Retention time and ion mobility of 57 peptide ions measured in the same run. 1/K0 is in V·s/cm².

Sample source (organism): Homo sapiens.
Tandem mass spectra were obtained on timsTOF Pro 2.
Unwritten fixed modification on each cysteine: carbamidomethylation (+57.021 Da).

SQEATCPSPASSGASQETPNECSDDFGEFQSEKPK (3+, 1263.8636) RT 56.1 min; 1/K0 = 1.137
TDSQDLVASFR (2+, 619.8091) RT 59.7 min; 1/K0 = 0.949
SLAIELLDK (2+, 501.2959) RT 71.5 min; 1/K0 = 0.848
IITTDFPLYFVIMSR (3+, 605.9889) RT 104.3 min; 1/K0 = 0.896
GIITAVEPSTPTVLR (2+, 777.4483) RT 73.0 min; 1/K0 = 1.045
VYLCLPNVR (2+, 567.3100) RT 68.8 min; 1/K0 = 0.918
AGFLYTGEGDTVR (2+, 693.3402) RT 59.0 min; 1/K0 = 0.995
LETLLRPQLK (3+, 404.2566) RT 55.3 min; 1/K0 = 0.802
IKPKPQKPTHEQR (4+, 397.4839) RT 22.1 min; 1/K0 = 0.772
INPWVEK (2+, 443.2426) RT 57.2 min; 1/K0 = 0.811
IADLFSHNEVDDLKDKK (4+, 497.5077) RT 54.5 min; 1/K0 = 0.838
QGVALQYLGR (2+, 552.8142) RT 58.5 min; 1/K0 = 0.901
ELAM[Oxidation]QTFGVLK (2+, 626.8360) RT 62.9 min; 1/K0 = 0.940
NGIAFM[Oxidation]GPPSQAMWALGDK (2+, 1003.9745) RT 83.3 min; 1/K0 = 1.181
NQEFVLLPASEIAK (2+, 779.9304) RT 79.3 min; 1/K0 = 1.062
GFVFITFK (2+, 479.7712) RT 82.1 min; 1/K0 = 0.831
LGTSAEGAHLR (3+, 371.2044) RT 29.4 min; 1/K0 = 0.770
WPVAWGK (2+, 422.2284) RT 61.5 min; 1/K0 = 0.779
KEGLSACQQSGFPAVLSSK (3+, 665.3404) RT 58.9 min; 1/K0 = 0.899
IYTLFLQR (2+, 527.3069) RT 71.4 min; 1/K0 = 0.900
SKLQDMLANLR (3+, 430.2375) RT 68.3 min; 1/K0 = 0.784
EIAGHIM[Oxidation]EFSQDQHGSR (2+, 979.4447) RT 38.8 min; 1/K0 = 1.192
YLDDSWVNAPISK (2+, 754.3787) RT 70.5 min; 1/K0 = 1.031
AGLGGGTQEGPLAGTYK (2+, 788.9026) RT 54.7 min; 1/K0 = 1.056
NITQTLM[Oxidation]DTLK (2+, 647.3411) RT 66.8 min; 1/K0 = 0.985
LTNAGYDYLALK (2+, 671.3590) RT 65.9 min; 1/K0 = 1.002
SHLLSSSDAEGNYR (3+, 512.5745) RT 35.7 min; 1/K0 = 0.821
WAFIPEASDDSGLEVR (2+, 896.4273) RT 83.3 min; 1/K0 = 1.103
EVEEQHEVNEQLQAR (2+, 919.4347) RT 38.0 min; 1/K0 = 1.109
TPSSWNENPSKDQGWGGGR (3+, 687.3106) RT 44.7 min; 1/K0 = 0.901
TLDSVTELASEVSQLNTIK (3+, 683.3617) RT 94.4 min; 1/K0 = 0.972
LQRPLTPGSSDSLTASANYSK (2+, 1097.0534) RT 52.1 min; 1/K0 = 1.242
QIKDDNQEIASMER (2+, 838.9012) RT 40.3 min; 1/K0 = 1.066
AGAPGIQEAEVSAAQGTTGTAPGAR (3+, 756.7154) RT 56.7 min; 1/K0 = 1.044
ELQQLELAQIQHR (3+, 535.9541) RT 58.9 min; 1/K0 = 0.858
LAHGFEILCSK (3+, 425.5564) RT 56.2 min; 1/K0 = 0.765
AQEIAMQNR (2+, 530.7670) RT 34.2 min; 1/K0 = 0.889
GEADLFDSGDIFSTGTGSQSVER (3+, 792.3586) RT 82.6 min; 1/K0 = 1.055
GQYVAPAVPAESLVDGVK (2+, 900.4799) RT 75.3 min; 1/K0 = 1.105
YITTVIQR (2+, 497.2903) RT 59.3 min; 1/K0 = 0.878
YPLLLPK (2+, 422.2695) RT 63.7 min; 1/K0 = 0.811
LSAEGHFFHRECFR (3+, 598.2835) RT 40.9 min; 1/K0 = 0.894
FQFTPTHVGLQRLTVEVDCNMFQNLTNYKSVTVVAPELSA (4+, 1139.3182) RT 100.5 min; 1/K0 = 1.130
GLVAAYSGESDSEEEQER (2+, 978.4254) RT 48.3 min; 1/K0 = 1.132
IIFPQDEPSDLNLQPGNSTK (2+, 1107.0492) RT 74.8 min; 1/K0 = 1.237
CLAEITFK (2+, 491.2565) RT 59.5 min; 1/K0 = 0.824
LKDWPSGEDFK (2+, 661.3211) RT 51.1 min; 1/K0 = 0.976
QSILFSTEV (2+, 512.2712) RT 79.7 min; 1/K0 = 0.860
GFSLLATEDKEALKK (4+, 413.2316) RT 54.9 min; 1/K0 = 0.764
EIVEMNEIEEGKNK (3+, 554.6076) RT 49.7 min; 1/K0 = 0.878
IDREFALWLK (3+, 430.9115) RT 72.9 min; 1/K0 = 0.778
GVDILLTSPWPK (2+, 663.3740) RT 85.4 min; 1/K0 = 0.974
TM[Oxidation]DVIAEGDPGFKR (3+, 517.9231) RT 46.4 min; 1/K0 = 0.887
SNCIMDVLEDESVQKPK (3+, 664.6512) RT 70.1 min; 1/K0 = 0.937
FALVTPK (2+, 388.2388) RT 53.6 min; 1/K0 = 0.804
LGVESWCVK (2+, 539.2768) RT 59.1 min; 1/K0 = 0.880
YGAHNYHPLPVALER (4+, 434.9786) RT 49.4 min; 1/K0 = 0.819